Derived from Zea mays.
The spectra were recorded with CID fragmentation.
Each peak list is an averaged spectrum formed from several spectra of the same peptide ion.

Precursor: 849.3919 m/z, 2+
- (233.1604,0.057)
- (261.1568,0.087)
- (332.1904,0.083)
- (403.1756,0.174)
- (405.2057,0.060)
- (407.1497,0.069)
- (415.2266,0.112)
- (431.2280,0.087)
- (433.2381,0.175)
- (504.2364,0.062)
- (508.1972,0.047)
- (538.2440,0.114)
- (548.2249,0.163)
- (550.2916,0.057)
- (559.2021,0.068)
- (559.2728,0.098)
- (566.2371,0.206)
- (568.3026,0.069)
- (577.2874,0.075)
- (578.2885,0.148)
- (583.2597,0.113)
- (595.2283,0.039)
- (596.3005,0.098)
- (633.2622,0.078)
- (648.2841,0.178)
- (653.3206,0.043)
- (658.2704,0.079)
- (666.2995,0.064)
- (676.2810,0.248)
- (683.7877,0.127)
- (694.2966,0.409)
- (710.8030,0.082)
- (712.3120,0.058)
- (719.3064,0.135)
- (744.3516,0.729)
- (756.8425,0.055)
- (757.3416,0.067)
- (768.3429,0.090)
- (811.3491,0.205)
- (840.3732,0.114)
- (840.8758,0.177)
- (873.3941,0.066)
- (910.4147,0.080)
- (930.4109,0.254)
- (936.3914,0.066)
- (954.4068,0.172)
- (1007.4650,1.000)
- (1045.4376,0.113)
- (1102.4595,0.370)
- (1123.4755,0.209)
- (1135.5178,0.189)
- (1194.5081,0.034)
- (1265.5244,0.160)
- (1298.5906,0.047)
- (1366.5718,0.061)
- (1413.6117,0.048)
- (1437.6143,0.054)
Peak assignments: 431.23 -> y4 | 744.35 -> y7 | 873.39 -> y8 | 930.41 -> y9 | 1045.44 -> y10 | 1102.46 -> y11 | 1265.52 -> y12 | 633.26 -> y12++ | 1366.57 -> y13 | 683.79 -> y13++ | 1437.61 -> y14 | 719.31 -> y14++ | 261.16 -> b2 | 332.19 -> b3 | 433.24 -> b4 | 596.30 -> b5 | 653.32 -> b6 | 768.34 -> b7 | 954.41 -> b9 | 415.23 -> b4-H2O | 578.29 -> b5-H2O | 936.39 -> b9-H2O | 233.16 -> a2 | 568.30 -> a5 | 840.37 -> prec-H2O++ | 840.88 -> prec-NH3++
Top candidate: FLATYGDGEPTDNAAR
Match probability: 99%
Modified residues: none; Chemical formula: C73H108N20O27; Cleavages seen: 9 of 15; Residues the ladder does not order: F1-L2, P10-D12, N13-R16